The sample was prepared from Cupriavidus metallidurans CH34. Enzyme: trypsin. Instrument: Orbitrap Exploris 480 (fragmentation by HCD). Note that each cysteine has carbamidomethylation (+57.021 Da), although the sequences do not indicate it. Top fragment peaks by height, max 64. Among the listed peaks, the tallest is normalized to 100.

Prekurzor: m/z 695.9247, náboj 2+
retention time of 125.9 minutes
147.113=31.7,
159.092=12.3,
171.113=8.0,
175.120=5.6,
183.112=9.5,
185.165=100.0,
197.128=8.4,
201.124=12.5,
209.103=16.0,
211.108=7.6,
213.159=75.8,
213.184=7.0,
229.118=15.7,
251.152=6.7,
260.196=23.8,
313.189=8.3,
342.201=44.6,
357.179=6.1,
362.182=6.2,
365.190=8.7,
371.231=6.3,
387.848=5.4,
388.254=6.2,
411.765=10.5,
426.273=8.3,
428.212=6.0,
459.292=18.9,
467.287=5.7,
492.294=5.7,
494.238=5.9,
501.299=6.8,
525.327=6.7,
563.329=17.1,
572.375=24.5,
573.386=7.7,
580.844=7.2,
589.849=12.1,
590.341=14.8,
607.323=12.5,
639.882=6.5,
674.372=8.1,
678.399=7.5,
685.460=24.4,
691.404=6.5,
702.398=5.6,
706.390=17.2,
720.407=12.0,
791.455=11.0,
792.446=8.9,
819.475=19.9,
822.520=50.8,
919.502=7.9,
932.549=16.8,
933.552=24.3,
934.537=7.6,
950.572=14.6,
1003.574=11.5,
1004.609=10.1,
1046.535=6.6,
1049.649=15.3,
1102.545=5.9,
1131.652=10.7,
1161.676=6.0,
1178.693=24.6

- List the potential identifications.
  - LVEVQHLLAQLK: confident, 99%

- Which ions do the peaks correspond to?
  147.113 = y1, 185.165 = a2, 201.124 = int(VE-28), 211.108 = int(VE-18), 213.159 = b2, 229.118 = int(VE), 251.152 = int(HL), 260.196 = y2, 313.189 = int(LAQ), 342.201 = b3, 357.179 = int(EVQ), 371.231 = y3-17, 388.254 = y3, 411.765 = y7^2+, 426.273 = int(LLAQ), 459.292 = y4, 467.287 = y8-17^2+, 492.294 = int(QHLL), 494.238 = int(EVQH), 525.327 = y9^2+, 572.375 = y5, 580.844 = y10-18^2+, 589.849 = y10^2+, 685.460 = y6, 706.390 = b6, 819.475 = b7, 822.520 = y7, 932.549 = b8, 933.552 = y8-17, 950.572 = y8, 1003.574 = b9, 1049.649 = y9, 1131.652 = b10, 1161.676 = y10-17, 1178.693 = y10

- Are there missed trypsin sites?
  The peptide contains none.

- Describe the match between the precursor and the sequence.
  Error in ppm: +0.3 (calculated m/z 695.9245).

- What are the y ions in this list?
  y1, y2, y3, y4, y5, y6, y7, y8, y9 and y10.